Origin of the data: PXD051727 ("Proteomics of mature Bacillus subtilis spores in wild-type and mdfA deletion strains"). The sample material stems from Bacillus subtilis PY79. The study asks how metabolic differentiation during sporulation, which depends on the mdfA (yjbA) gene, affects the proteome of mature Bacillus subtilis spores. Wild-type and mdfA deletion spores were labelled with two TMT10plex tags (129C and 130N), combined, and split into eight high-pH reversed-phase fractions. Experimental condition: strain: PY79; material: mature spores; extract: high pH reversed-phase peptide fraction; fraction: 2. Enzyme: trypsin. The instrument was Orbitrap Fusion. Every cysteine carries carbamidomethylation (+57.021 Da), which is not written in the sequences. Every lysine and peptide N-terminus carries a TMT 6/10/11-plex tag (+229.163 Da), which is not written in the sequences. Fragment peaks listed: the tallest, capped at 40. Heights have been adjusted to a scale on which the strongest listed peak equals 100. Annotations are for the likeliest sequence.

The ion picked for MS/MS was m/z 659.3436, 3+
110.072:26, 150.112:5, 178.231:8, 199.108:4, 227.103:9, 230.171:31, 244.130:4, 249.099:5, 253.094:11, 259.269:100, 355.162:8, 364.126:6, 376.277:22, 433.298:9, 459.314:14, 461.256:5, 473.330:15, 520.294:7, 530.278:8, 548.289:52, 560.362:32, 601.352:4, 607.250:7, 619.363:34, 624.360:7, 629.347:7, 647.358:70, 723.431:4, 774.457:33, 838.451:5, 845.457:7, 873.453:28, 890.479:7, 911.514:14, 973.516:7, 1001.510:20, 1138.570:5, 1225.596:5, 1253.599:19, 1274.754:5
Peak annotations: 110.072 imm(H); 199.108 int. PE-CO; 227.103 int. PE; 230.171 whole tag; 253.094 int. HD; 355.162 int. PEQ; 376.277 y1; 459.314 y2-CH4SO; 461.256 b3; 520.294 a4; 530.278 b4-H2O; 548.289 b4; 560.362 y3-CH4SO; 607.250 int. PEQHD; 619.363 a5; 624.360 y3; 629.347 b5-H2O; 647.358 b5; 723.431 y4; 774.457 y5-CH4SO; 838.451 y5; 845.457 a7; 873.453 b7; 911.514 y6-CH4SO; 973.516 a8; 1001.510 b8; 1138.570 b9; 1225.596 a10; 1253.599 b10
Interpretation: GSSSVPEQHDVTM(+15.99)K (99%)
Mods: oxidation on M13
Formula: C77[13C]8H140N20[15N]2O29S
Theoretical neutral mass: 1975.0086 Da
Mass error: +0.2 ppm
Explained intensity: 75%
Bonds covered: 9 of 13
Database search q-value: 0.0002
Organism: Bacillus subtilis
Neutral mass: 1975.009 Da